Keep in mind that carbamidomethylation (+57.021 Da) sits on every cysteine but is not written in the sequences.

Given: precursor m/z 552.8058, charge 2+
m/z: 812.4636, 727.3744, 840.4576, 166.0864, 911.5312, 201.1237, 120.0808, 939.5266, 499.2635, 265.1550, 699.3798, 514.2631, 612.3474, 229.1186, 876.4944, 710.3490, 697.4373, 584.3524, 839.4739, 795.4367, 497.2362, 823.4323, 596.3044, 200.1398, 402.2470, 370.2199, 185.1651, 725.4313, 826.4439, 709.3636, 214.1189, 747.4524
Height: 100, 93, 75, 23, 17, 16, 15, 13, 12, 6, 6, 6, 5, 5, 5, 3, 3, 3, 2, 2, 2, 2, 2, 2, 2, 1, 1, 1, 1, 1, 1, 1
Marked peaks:
166.0864: y1
265.1550: y2
747.4524: y6
876.4944: y7
229.1186: b2
514.2631: b4
727.3744: b6
840.4576: b7
939.5266: b8
497.2362: b4-17
596.3044: b5-17
709.3636: b6-18
710.3490: b6-17
823.4323: b7-17
201.1237: a2
699.3798: a6
812.4636: a7
911.5312: a8
214.1189: internal VN
370.2199: internal RVN
499.2635: internal ERVN
120.0808: imm(F)
Best match: DIERVNIVF
Certainty: firm, 99%
Precursor mass error: -0.4 ppm
Intensity explained: 95%
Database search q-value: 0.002
Source protein: Spliceosome RNA helicase DDX39B homolog (hel-1, Q18212)
Protein positions: 348-356
Taxon: Caenorhabditis elegans
Residues the ladder does not order: D1-I2, V5-N6

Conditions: This sample is of Caenorhabditis elegans origin. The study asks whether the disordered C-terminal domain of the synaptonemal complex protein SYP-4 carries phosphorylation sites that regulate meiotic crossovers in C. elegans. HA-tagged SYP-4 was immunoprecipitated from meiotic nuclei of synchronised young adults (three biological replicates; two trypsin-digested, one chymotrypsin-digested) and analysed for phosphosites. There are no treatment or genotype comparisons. Sample details: strain: syp-4::ha(ie29); gfp::cosa-1(meIs8); genotype: HA-tagged SYP-4, GFP-tagged COSA-1; material: meiotic nuclei from germline; time: young adult (48 hours after L1); medium: peptone-enriched nematode growth medium with E. coli OP50; treatment: bait: anti-HA antibody (SYP-4::HA); extract: anti-HA immunoprecipitation, in-gel digestion. The protease here was chymotrypsin.